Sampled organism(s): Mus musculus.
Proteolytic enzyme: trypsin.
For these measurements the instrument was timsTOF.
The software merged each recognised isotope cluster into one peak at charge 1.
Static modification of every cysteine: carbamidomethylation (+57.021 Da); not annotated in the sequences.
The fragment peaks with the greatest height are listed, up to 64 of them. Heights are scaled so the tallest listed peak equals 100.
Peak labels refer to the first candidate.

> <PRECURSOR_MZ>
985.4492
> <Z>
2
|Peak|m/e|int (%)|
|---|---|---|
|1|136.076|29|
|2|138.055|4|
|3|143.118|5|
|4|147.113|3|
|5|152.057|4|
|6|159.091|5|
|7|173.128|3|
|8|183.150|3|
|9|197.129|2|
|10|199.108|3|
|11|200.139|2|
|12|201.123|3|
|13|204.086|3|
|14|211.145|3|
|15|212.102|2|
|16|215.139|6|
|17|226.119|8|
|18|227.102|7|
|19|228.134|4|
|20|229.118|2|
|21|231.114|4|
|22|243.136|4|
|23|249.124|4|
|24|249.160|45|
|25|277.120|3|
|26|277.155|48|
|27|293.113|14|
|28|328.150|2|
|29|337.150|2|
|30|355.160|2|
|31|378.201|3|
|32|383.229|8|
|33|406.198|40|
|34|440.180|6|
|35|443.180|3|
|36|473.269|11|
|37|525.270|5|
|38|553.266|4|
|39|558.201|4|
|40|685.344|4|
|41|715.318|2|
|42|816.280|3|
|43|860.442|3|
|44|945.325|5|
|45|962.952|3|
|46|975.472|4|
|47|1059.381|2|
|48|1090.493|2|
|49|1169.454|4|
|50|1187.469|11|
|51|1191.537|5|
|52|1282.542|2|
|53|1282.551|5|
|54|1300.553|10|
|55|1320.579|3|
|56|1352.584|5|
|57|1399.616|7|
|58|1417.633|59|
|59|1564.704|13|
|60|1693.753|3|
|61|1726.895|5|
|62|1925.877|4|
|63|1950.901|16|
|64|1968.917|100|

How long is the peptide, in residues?
The peptide has 16 residues.

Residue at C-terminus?
Valine (V)

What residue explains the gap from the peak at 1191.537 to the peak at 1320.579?
Spacing 129.042 -> glutamate (E), residue mass 129.043.

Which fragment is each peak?
imm(Y) (136.08) | internal-PE-CO (199.11) | internal-PE (227.10) | internal-EF-CO (249.12) | a2 (249.16) | internal-EF (277.12) | b2 (277.16) | internal-YE (293.11) | internal-PET (328.15) | a3 (378.20) | b3 (406.20) | internal-YEF (440.18) | internal-PETD (443.18) | a4 (525.27) | b4 (553.27) | internal-PETDD (558.20) | y7 (860.44) | y8 (975.47) | y9 (1090.49) | y10 (1191.54) | y11 (1320.58) | y12-H2O (1399.62) | y12 (1417.63) | y13 (1564.70) | y14 (1693.75)

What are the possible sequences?
IYEFPETDDEEENKLV - 0.99

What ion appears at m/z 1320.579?
The peak at m/z 1320.579 comes from y11, that is, the last 11 residues (ETDDEEENKLV), charge 1+.

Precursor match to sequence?
Against the calculated m/z of 985.4493, the error is -0.1 ppm.